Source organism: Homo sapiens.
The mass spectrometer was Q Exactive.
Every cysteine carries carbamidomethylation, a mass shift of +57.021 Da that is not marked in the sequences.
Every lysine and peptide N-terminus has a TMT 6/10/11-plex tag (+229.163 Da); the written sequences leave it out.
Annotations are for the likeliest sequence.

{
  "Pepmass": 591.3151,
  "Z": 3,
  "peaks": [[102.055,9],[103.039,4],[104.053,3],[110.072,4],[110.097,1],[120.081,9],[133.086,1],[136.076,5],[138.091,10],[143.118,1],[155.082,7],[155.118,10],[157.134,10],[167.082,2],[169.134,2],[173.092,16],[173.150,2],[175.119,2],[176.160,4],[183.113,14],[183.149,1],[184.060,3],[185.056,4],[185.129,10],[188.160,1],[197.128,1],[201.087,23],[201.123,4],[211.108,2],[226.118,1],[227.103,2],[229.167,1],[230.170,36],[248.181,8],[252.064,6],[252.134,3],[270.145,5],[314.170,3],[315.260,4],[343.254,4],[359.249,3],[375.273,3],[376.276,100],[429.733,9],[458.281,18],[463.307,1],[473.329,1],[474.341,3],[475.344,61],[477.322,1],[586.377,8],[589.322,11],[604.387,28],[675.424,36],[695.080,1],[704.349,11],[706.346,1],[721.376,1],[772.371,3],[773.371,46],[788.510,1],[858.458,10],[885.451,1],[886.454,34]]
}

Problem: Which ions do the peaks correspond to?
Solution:
376.28  y1 +K
475.34  y2 +V
604.39  y3 +E
675.42  y4 +A
788.51  y5 +I
343.25  b1 +L
458.28  b2 +D
589.32  b3 +M
704.35  b4 +D
359.25  y1-NH3
586.38  y3-H2O
706.35  y10-H2O(2+)
773.37  b5-H3PO4
886.45  b6-H3PO4
315.26  a1
157.13  internal-IA-CO
173.09  internal-AE-CO
185.13  internal-IA
201.09  internal-AE
314.17  internal-IAE
102.06  immonium E
104.05  immonium M
230.17  tag ion

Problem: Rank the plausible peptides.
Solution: LDMDS[Phospho]IIAEVK (confidence 0.99)